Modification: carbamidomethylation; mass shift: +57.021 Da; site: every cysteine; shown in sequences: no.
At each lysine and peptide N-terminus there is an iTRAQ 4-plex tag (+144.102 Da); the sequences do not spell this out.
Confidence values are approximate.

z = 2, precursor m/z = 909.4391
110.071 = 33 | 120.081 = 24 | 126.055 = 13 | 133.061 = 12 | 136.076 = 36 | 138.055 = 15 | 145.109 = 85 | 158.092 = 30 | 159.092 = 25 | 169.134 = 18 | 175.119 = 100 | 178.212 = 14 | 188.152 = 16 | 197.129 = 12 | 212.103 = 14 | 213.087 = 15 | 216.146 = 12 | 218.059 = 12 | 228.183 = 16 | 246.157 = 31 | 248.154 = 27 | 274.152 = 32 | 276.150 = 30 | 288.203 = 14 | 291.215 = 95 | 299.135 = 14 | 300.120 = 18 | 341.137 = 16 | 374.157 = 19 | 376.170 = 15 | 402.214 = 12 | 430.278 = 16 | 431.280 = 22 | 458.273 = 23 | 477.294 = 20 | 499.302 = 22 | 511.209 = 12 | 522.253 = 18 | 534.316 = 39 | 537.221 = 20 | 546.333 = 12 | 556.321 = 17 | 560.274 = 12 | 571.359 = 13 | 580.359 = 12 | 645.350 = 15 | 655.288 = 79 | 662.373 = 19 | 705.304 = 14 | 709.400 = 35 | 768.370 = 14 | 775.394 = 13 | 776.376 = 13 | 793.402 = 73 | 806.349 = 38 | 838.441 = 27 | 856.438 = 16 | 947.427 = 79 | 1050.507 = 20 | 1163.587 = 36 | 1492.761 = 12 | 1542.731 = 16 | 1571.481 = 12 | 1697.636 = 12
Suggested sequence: MYTDIQEPMFTAAR
Estimated confidence: probable
Also possible: nothing close
Modified residues: only the fixed ones; Monoisotopic mass: 1816.8610 Da; Share of listed intensity explained: 40%; Protein match: Ubiquilin-4 (Ubqln4, Q99NB8); Position in protein: 280-293; Precursor neutral mass: 1816.864 Da; Order not fixed by the main ion series: Y2-D4, Q6-E7, P8-A12
Peak assignments: {"175.119": "y1", "246.157": "y2", "793.402": "y7", "1050.507": "y9", "1163.587": "y10", "1542.731": "y13", "276.150": "b1", "655.288": "b4", "768.370": "b5", "158.092": "y1-NH3", "775.394": "y7-H2O", "776.376": "y7-NH3", "522.253": "b3-H2O", "248.154": "a1", "376.170": "internal-PMF", "120.081": "Imm-F", "136.076": "Imm-Y", "145.109": "cleaved tag"}

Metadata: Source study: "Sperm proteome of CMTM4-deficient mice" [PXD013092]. Origin (species): Mus musculus. The sample: material: sperm; itraq mix: Cmtm4 knockout and wild type. For digestion, trypsin was used. Instrument | Q Exactive.